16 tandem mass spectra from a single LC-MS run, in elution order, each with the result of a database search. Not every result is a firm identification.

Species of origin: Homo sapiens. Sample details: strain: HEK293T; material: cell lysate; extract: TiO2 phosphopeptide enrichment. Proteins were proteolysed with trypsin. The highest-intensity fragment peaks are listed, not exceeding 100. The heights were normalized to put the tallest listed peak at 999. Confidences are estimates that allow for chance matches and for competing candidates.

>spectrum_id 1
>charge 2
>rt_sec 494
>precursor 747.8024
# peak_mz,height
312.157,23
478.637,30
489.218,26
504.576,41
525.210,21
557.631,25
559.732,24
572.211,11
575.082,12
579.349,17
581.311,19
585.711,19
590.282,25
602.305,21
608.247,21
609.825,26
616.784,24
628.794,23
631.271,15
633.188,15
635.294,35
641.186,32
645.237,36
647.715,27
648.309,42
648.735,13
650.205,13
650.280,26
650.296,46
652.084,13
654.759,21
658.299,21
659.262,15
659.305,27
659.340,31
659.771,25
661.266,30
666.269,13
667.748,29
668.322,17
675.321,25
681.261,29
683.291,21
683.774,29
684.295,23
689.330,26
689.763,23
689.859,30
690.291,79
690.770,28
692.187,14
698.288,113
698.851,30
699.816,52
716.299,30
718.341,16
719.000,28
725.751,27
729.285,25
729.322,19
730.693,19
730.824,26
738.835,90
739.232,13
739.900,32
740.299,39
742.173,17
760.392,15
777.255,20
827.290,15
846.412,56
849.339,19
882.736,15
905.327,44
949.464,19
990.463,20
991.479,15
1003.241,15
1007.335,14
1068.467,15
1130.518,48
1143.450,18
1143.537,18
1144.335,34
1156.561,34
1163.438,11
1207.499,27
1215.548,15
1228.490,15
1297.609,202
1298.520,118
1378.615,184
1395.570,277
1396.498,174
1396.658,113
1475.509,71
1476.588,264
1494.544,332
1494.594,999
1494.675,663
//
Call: EHAS(ph)GSGAQSEAAGR
Confidence: probable, 85%
Species: Homo sapiens
Interpreted peaks: 590.282 [y6] | 608.247 [b7-H3PO4] | 683.291 [y14(2+)] | 718.341 [y7] | 777.255 [b8] | 846.412 [y9] | 905.327 [b9] | 990.463 [y11] | 1130.518 [y13-H3PO4] | 1228.490 [y13] | 1494.594 [p]

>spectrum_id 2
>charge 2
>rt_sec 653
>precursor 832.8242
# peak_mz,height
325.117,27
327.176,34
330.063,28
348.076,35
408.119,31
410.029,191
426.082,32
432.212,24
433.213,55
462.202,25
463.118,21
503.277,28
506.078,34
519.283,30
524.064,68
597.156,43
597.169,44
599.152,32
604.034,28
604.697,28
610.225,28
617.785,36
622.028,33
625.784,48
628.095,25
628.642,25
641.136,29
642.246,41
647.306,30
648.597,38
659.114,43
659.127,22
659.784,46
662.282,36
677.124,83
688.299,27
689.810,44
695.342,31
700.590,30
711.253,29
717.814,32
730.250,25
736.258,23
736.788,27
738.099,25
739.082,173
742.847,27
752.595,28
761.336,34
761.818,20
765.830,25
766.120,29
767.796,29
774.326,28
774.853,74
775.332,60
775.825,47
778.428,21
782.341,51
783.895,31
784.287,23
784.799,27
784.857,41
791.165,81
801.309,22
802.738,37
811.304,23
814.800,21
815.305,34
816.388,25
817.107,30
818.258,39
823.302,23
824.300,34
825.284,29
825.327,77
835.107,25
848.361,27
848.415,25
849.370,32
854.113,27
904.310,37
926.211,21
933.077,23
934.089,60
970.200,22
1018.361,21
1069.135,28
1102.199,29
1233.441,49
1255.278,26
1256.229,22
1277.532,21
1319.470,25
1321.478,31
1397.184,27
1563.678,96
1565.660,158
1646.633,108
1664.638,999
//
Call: SSGISSQNSSTS(ph)DGDR
Confidence: uncertain, 45%
Other possibilities: SSGISSQNSST(ph)SDGDR - outside chance, 20%; SSGISSQNSS(ph)TSDGDR - outside chance, 10%; SSGISSQNS(ph)STSDGDR - outside chance, 10%
Species: Homo sapiens
Interpreted peaks (best match): 432.212 [b5] | 462.202 [y4] | 647.306 [b7] | 730.250 [y6] | 736.788 [y14-H2O(2+)] | 761.336 [b8] | 824.300 [p-NH3(2+)] | 848.361 [b9] | 904.310 [y8] | 1018.361 [y9] | 1233.441 [y11] | 1277.532 [b14-H3PO4]

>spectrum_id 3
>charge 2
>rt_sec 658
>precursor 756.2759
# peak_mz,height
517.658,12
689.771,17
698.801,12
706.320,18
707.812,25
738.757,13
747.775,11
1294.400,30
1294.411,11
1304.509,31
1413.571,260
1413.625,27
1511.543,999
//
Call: HRGS(ph)ADY(ph)SMEAK
Confidence: outside chance, 30%
Other possibilities: HRGSADY(ph)S(ph)MEAK - outside chance, 20%; HRGS(ph)ADYS(ph)MEAK - outside chance, 10%
Interpreted peaks (best match): 517.658 [b8(2+)] | 1294.400 [b10] | 1511.543 [p]

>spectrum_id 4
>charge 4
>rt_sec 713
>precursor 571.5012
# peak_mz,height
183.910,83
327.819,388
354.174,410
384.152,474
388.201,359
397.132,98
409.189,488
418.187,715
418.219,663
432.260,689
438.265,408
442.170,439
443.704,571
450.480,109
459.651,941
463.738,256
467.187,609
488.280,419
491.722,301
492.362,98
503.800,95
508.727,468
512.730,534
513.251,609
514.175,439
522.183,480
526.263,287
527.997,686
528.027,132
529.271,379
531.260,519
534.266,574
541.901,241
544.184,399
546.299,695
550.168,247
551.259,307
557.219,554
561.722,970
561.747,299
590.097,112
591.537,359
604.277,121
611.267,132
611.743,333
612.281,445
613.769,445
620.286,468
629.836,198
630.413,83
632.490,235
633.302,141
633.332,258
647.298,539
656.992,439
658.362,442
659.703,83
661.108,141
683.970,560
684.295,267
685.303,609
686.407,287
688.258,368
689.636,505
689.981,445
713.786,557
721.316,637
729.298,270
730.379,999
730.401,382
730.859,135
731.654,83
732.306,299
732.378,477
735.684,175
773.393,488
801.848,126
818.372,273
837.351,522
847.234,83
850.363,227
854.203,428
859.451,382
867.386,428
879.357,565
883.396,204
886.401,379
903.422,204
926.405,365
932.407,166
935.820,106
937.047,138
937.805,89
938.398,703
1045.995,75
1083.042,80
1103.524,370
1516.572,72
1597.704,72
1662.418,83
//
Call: SEPSDHSRHS(ph)PQQPSNGSLR
Confidence: outside chance, 35%
Other possibilities: S(ph)EPSDHSRHSPQQPSNGSLR - outside chance, 30%; SEPS(ph)DHSRHSPQQPSNGSLR - outside chance, 15%; SEPSDHS(ph)RHSPQQPSNGSLR - outside chance, 10%
Species: Homo sapiens
Interpreted peaks (best match): 432.260 [y4] | 529.271 [y5-NH3] | 546.299 [y5] | 633.332 [y6] | 685.303 [y12-H2O(2+)] | 689.636 [y18(3+)] | 730.379 [y7] | 879.357 [b8-NH3]

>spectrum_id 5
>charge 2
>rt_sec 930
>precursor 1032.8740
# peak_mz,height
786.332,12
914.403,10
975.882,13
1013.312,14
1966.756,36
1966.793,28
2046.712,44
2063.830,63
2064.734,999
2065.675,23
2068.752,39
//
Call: DC(cam)HEEVY(ph)AGSHQY(ph)PGR
Confidence: outside chance, 35%
Other possibilities: DC(cam)HEEVY(ph)AGS(ph)HQYPGR - outside chance, 25%
Interpreted peaks (best match): 1013.312 [b7] | 2064.734 [p]

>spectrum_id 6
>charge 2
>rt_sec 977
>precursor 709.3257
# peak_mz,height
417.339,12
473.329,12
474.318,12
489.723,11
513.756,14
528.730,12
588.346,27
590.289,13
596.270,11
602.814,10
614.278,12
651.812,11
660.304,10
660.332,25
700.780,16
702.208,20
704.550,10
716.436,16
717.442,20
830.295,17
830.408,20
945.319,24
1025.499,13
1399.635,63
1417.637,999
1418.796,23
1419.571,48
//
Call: DLY(ph)DDKDGLRK
Confidence: probable, 90%
Species: Homo sapiens
Interpreted peaks: 588.346 [y5] | 651.812 [y10(2+)] | 660.332 [p-H3PO4(2+)] | 702.208 [b5] | 716.436 [y6] | 830.295 [b6] | 945.319 [b7] | 1417.637 [p]

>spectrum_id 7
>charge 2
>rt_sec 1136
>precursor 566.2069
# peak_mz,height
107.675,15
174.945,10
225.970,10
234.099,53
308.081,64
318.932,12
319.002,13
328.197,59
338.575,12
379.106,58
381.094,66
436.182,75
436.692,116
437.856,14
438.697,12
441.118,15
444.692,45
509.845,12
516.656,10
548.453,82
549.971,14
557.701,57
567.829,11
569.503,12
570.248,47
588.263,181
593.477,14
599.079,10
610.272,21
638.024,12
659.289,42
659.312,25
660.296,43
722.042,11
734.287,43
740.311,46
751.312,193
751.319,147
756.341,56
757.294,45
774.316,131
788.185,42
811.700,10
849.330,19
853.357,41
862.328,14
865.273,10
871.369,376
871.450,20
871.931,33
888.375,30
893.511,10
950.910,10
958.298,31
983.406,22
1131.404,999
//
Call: Y(ph)HYY(ph)GIR
Confidence: uncertain, 45%
Other possibilities: Y(ph)HYY(ph)GLR - uncertain, 45%
Interpreted peaks (best match): 328.197 [y3-NH3] | 381.094 [b2] | 436.182 [y6-NH3(2+)] | 444.692 [y6(2+)] | 557.701 [p-NH3(2+)] | 570.248 [y4-H2O] | 588.263 [y4] | 734.287 [y5-NH3] | 751.319 [y5] | 888.375 [y6] | 1131.404 [p]

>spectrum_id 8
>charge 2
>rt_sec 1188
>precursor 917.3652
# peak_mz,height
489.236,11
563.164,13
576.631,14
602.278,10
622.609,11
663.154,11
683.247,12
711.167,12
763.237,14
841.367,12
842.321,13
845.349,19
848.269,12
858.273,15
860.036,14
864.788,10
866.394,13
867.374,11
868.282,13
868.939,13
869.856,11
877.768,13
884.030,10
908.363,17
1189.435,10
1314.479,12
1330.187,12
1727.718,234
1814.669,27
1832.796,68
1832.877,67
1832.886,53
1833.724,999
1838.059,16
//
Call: NEEKEEDDAENY(ph)RL
Confidence: uncertain, 60%
Interpreted peaks: 845.349 [y6] | 908.363 [p-H2O(2+)] | 1189.435 [b10] | 1833.724 [p]

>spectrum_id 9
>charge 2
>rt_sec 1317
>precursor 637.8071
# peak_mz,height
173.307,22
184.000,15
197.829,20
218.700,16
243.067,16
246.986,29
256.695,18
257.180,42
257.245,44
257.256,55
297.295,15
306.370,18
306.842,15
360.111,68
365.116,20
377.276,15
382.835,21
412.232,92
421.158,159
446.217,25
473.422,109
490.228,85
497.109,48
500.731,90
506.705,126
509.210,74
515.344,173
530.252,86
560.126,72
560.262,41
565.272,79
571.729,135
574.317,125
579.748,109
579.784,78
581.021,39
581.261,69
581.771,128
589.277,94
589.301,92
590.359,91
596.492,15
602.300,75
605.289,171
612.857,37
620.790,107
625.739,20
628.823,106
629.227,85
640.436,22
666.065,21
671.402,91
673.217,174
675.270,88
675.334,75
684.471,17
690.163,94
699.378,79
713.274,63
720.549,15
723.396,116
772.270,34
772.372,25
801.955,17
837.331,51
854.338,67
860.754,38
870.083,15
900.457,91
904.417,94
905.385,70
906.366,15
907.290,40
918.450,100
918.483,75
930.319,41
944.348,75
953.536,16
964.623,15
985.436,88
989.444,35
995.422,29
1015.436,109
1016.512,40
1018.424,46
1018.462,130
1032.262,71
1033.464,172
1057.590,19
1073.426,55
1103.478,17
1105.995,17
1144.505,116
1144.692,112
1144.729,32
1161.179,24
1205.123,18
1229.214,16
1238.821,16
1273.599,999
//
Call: IQESSQVLY(ph)K
Confidence: probable, 90%
Species: Homo sapiens
Interpreted peaks: 581.261 [y9(2+)] | 602.300 [y4] | 772.372 [b7] | 904.417 [y7] | 1015.436 [y8-H2O] | 1033.464 [y8] | 1144.505 [y9-NH3]

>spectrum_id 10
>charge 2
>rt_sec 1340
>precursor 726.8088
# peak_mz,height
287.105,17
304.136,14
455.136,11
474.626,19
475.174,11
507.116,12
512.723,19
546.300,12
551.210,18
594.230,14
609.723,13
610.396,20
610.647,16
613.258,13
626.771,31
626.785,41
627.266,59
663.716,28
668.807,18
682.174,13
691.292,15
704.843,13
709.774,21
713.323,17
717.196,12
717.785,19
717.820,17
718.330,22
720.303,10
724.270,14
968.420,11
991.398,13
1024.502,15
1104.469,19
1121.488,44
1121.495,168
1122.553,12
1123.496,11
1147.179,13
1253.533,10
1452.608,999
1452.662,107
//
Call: AEMPGNLQHY(ph)GR
Confidence: probable, 90%
Species: Homo sapiens
Interpreted peaks: 304.136 [a3] | 475.174 [y3] | 512.723 [y8(2+)] | 626.771 [y10(2+)] | 691.292 [y11(2+)] | 713.323 [b7] | 1104.469 [y9-NH3] | 1121.488 [y9] | 1452.608 [p]

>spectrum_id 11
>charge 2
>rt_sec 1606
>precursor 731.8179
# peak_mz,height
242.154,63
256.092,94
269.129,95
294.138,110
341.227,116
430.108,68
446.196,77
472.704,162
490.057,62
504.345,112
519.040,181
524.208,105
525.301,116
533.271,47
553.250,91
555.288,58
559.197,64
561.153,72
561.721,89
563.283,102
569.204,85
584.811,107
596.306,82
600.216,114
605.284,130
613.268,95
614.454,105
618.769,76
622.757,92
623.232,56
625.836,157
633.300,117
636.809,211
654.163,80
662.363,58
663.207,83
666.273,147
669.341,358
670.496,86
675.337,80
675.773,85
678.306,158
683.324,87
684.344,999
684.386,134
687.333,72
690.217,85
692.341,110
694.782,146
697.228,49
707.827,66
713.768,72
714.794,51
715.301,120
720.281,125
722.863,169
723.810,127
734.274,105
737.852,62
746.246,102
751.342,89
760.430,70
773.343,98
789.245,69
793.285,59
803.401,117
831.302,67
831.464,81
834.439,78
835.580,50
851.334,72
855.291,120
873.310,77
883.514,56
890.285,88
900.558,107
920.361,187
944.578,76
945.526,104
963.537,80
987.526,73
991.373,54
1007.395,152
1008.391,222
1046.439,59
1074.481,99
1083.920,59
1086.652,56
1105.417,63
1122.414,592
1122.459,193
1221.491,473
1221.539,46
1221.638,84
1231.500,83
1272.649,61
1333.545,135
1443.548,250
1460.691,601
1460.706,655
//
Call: LQVDSAEY(ph)GC(cam)LK
Confidence: probable, 90%
Species: Homo sapiens
Interpreted peaks: 242.154 [b2] | 596.306 [b6-H2O] | 666.273 [y11-H2O(2+)] | 720.281 [y5] | 920.361 [y7] | 1007.395 [y8] | 1122.414 [y9] | 1221.491 [y10]

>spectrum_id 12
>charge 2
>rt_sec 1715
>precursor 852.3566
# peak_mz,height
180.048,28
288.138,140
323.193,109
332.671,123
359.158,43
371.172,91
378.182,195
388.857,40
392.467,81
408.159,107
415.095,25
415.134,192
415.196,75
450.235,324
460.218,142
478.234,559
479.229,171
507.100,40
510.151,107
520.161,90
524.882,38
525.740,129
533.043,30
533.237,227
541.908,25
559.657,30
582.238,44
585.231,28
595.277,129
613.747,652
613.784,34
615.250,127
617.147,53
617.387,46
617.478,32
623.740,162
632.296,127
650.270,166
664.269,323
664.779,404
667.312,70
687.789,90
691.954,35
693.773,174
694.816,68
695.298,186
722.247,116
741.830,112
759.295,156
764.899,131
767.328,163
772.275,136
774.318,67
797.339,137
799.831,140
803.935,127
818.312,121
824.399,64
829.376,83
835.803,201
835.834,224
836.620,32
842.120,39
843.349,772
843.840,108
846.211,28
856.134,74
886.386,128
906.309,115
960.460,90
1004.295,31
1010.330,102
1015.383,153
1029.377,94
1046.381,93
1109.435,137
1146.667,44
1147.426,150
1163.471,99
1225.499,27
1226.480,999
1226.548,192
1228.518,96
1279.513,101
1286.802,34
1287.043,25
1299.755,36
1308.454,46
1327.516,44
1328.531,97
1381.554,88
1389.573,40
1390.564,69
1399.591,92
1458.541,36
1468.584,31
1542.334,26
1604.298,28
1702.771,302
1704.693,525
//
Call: ASFATPY(ph)GYAM(ox)ETAK
Confidence: probable, 90%
Species: Homo sapiens
Interpreted peaks: 288.138 [b3-H2O] | 415.196 [y7(2+)] | 450.235 [a5] | 460.218 [b5-H2O] | 478.234 [b5] | 595.277 [y5] | 613.747 [y10(2+)] | 664.269 [y11(2+)] | 818.312 [b7] | 829.376 [y7] | 843.349 [p-H2O(2+)] | 843.840 [p-NH3(2+)] | 1109.435 [b10] | 1226.480 [y10]

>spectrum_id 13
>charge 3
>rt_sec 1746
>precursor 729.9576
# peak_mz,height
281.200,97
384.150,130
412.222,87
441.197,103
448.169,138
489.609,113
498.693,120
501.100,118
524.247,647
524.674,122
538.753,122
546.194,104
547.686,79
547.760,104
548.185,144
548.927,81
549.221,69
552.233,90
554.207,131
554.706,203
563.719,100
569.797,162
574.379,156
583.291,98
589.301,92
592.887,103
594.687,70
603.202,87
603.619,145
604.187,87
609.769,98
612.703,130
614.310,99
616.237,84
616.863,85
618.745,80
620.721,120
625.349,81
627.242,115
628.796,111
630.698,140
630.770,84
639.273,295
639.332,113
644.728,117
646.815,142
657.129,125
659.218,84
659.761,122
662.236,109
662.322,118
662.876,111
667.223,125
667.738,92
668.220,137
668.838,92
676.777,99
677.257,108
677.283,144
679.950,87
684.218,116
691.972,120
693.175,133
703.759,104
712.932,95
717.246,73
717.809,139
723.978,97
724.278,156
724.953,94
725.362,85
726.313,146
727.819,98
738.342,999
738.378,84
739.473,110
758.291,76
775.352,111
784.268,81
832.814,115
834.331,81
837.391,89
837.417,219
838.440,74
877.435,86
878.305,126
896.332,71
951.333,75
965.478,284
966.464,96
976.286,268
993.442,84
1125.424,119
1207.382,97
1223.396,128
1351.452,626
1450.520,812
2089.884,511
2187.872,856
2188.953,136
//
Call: QTRS(ph)S(ph)GSETEQVVDFSDR
Confidence: outside chance, 20%
Other possibilities: QTRSS(ph)GS(ph)ETEQVVDFSDR - outside chance, 20%; QTRS(ph)SGS(ph)ETEQVVDFSDR - outside chance, 20%; QT(ph)RSS(ph)GSETEQVVDFSDR - outside chance, 10%
Interpreted peaks (best match): 448.169 [b8-H3PO4(2+)] | 498.693 [b9-H3PO4(2+)] | 524.247 [y4] | 538.753 [y9-H2O(2+)] | 547.686 [b9(2+)] | 547.760 [y9(2+)] | 603.202 [b10-H2O(2+)] | 627.242 [b11-H3PO4(2+)] | 639.273 [y5] | 667.223 [b11-H2O(2+)] | 676.777 [b12-H3PO4(2+)] | 677.283 [b12-H3PO4(2+)+i] | 717.246 [b12-NH3(2+)] | 724.278 [p-NH3(3+)] | 726.313 [b13-H3PO4(2+)] | 738.342 [y6] | 832.814 [b14(2+)] | 837.417 [y7] | 965.478 [y8] | 976.286 [b8-NH3] | 1125.424 [b10-H3PO4] | 1223.396 [b10] | 1351.452 [b11] | 1450.520 [b12] | 2187.872 [p]

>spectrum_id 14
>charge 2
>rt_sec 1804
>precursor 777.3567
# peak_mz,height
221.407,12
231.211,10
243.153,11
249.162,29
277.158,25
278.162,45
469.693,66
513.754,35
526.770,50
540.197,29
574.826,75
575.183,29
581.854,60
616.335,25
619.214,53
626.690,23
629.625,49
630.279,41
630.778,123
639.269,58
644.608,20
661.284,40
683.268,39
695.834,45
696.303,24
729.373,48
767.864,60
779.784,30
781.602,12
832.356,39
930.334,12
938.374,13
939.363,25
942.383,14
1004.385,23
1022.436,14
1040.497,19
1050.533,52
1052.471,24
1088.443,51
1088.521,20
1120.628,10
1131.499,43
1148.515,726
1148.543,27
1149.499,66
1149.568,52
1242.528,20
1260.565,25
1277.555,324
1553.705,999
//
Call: YLEPLY(ph)NDYRK
Confidence: favoured, 65%
Other possibilities: YLEPLYNDY(ph)RK - outside chance, 35%
Species: Homo sapiens
Interpreted peaks (best match): 249.162 [a2] | 277.158 [b2] | 469.693 [y6(2+)] | 616.335 [b5] | 630.279 [y9-H2O(2+)] | 630.778 [y9-NH3(2+)] | 639.269 [y9(2+)] | 695.834 [y10(2+)] | 938.374 [y6] | 1088.443 [b8] | 1131.499 [y8-NH3] | 1148.515 [y8] | 1277.555 [y9] | 1553.705 [p]

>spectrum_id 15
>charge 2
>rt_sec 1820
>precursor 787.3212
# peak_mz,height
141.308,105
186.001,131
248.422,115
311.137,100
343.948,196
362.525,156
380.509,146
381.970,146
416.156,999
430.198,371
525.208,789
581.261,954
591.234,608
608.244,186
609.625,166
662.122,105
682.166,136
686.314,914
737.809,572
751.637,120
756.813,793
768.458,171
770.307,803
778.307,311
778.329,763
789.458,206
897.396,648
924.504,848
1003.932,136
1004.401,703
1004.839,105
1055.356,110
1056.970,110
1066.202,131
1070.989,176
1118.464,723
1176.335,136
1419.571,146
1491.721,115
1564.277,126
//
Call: GPDWNTELY(ph)NER
Confidence: favoured, 70%
Other possibilities: GPDWNT(ph)ELYNER - outside chance, 20%
Species: Homo sapiens
Interpreted peaks (best match): 778.307 [p-H2O(2+)] | 1004.401 [y7] | 1118.464 [y8] | 1419.571 [y10]

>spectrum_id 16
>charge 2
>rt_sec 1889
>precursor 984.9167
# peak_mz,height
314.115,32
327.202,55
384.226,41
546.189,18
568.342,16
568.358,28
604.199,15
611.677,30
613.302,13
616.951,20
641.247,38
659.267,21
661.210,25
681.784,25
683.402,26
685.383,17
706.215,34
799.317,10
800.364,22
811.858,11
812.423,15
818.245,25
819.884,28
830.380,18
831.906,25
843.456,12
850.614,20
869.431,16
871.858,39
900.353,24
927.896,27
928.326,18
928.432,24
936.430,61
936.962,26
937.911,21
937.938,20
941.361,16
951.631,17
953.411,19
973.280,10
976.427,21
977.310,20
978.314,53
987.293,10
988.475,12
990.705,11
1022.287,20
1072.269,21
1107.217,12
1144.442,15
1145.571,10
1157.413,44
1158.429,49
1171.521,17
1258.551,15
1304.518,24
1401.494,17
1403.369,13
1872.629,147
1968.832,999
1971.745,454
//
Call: NLVGALDEGDGESAAGS(ph)GGGR
Confidence: favoured, 80%
Other possibilities: NLVGALDEGDGES(ph)AAGSGGGR - outside chance, 10%
Species: Homo sapiens
Interpreted peaks (best match): 327.202 [b3] | 384.226 [b4] | 568.342 [b6] | 641.247 [y7] | 799.317 [y9] | 812.423 [b8] | 830.380 [y10-H3PO4] | 869.431 [b9] | 927.896 [y20(2+)] | 1157.413 [y13] | 1401.494 [y15] | 1968.832 [p]